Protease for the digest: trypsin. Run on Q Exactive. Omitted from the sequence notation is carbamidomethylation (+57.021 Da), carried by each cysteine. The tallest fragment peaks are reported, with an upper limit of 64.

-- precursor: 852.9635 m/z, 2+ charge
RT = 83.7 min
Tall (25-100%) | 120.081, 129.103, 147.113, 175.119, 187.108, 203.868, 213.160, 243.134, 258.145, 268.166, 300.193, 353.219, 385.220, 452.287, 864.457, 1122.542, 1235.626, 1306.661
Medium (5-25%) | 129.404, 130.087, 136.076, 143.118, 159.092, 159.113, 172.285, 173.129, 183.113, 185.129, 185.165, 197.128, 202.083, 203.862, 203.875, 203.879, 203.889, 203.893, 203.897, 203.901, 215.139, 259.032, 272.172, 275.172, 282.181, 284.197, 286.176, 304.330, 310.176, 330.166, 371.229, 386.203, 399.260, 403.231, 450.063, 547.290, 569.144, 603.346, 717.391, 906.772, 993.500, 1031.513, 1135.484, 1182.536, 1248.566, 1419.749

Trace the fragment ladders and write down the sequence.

The precursor at m/z 852.9635 with charge 2+ has a neutral mass of 1703.912 Da.

y series, read from the C-terminus, beginning at water plus a proton (19.018):
y1 147.113: +128.095 = K
y2 275.172: +128.059 = Q
y3 403.231: +128.059 = Q
y5 603.346: +200.115 = possibly L/I + S, or T + V (order not shown)
y6 717.391: +114.045 = N
y7 864.457: +147.066 = F
y8 993.500: +129.043 = E
y9 1122.542: +129.042 = E
y10 1235.626: +113.084 = L/I
y11 1306.661: +71.035 = A
y12 1419.749: +113.088 = L/I
From the final y ion to the full peptide (MH+): 285.17 = a stretch that the mass alone does not identify

b series, N-terminal residue first, counted from a proton (1.007):
b2 187.108: +186.101 = possibly S + V (order not shown)
b3 286.176: +99.068 = V
b4 399.260: +113.084 = L/I

Putting the steps together: [gap 186.101]VLALEEFN[gap 200.115]QQK. This is not a full sequence. Leu and Ile weigh the same, so both are written L.

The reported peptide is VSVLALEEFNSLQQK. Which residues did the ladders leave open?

186.101 Da is VS, whose residues add up to 186.100.
200.115 Da is SL, whose residues add up to 200.116.
Its calculated mass is 1703.909 Da, and the precursor gives 1703.912.

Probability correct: 99%
Peak identities: {"imm F": 120.08, "y(1)-H2O": 129.10, "y(1)-NH3": 130.09, "y(1)": 147.11, "a(2)": 159.11, "LA internal": 185.13, "VL-CO internal": 185.17, "b(2)": 187.11, "NS internal": 202.08, "VL internal": 213.16, "LE-CO internal": 215.14, "LE internal": 243.13, "y(2)-NH3": 258.15, "b(3)-H2O": 268.17, "y(2)": 275.17, "SVL-H2O internal": 282.18, "VLA internal": 284.20, "b(3)": 286.18, "SVL internal": 300.19, "SVLA internal": 371.23, "y(3)-H2O": 385.22, "y(3)-NH3": 386.20, "b(4)": 399.26, "y(3)": 403.23, "b(5)-H2O": 452.29, "y(5)": 603.35, "y(6)": 717.39, "y(7)": 864.46, "y(8)": 993.50, "y(9)": 1122.54, "y(10)": 1235.63, "y(11)": 1306.66, "y(12)": 1419.75}